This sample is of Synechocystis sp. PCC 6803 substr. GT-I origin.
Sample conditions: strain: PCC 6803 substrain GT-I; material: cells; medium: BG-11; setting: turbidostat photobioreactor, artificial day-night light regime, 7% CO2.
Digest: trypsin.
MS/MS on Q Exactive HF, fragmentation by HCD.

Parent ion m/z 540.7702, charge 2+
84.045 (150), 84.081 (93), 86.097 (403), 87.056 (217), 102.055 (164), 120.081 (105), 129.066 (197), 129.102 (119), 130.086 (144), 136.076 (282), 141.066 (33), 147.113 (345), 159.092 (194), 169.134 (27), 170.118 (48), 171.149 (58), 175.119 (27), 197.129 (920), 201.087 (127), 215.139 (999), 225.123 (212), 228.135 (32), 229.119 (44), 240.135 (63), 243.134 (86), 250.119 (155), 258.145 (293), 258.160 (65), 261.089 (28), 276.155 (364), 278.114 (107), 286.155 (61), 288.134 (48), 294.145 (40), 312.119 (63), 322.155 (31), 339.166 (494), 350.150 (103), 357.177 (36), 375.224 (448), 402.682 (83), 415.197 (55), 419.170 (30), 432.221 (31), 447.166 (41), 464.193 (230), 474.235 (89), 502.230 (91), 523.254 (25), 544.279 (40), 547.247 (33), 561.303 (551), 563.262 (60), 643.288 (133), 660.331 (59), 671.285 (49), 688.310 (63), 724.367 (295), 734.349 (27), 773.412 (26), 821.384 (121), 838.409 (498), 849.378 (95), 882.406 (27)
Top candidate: EINYWVEK - very high
Modifications: none | Molecular formula: C51H73N11O15 | Calculated monoisotopic mass: 1079.5288 Da | Precursor mass error: -2.7 ppm | Cleavages seen: 6 of 7 | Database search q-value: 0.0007 | Neutral mass: 1079.526 Da
Peak annotations: y1 = 147.113, y2 = 276.155, y3 = 375.224, y4 = 561.303, y5 = 724.367, y6 = 838.409, b2 = 243.134, b3 = 357.177, y1-H2O = 129.102, y1-NH3 = 130.086, y2-H2O = 258.145, y4-NH3 = 544.279, y6-NH3 = 821.384, b2-H2O = 225.123, b3-H2O = 339.166, b4-H2O = 502.230, b5-H2O = 688.310, a1 = 102.055, a2 = 215.139, internal IN = 228.135, internal VE = 229.119, internal NY-CO = 250.119, internal WV-CO = 258.160, internal NY = 278.114, internal WV = 286.155, internal YW-CO = 322.155, internal YW = 350.150, internal WVE = 415.197, internal NYW = 464.193, internal NYWV = 563.262, immonium E-H2O = 84.045, immonium K-NH3 = 84.081, immonium L/I = 86.097, immonium N = 87.056, immonium Y = 136.076, immonium W = 159.092